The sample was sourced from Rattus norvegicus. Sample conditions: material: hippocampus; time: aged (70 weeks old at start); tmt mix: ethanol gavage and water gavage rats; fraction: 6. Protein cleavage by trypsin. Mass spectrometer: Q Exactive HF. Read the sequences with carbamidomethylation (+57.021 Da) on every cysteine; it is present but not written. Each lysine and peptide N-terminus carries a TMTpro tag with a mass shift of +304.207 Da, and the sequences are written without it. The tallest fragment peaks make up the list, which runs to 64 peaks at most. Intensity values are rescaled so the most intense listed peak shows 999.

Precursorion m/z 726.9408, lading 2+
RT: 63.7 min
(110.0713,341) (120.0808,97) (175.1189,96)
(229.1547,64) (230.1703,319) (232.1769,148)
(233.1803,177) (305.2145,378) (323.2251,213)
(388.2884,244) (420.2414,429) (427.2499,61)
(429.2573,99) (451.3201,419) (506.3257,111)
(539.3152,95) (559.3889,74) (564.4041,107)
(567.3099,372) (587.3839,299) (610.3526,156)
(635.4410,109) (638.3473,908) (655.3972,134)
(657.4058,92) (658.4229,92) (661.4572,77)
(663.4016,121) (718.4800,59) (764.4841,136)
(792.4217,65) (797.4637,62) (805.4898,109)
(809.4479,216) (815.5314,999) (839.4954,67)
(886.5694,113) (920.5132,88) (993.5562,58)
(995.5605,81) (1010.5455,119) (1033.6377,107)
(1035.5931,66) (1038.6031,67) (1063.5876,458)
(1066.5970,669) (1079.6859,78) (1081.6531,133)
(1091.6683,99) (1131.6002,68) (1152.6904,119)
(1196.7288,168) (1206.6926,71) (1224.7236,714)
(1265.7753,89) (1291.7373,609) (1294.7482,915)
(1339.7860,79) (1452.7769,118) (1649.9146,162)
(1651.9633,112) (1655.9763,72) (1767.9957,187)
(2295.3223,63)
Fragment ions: y5+ = 815.5314, b3+ = 638.3473, b6+ = 1224.7236, b1+ = 420.2414, tag ion = 305.2145, b2+ = 567.3099, internal PGK = 587.3839, a6+ = 1196.7288, a3+ = 610.3526, y6+ = 886.5694, y7+ = 1033.6377, imm. F = 120.0808, a2+ = 539.3152, internal APGK = 658.4229, y3+ = 661.4572, b5+ = 792.4217, y2+ = 229.1547, y4+ = 718.4800
Ranking:
  DFAPGKPL	99%
Error: +2.5 ppm
Matched intensity: 39%
Cleavages seen: 6 of 7
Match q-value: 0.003
Protein: Aconitate hydratase, mitochondrial (Aco2, Q9ER34)
Protein's organism: Rattus norvegicus
Neutral mass: 1451.867 Da
Order taken from the database: P7-L8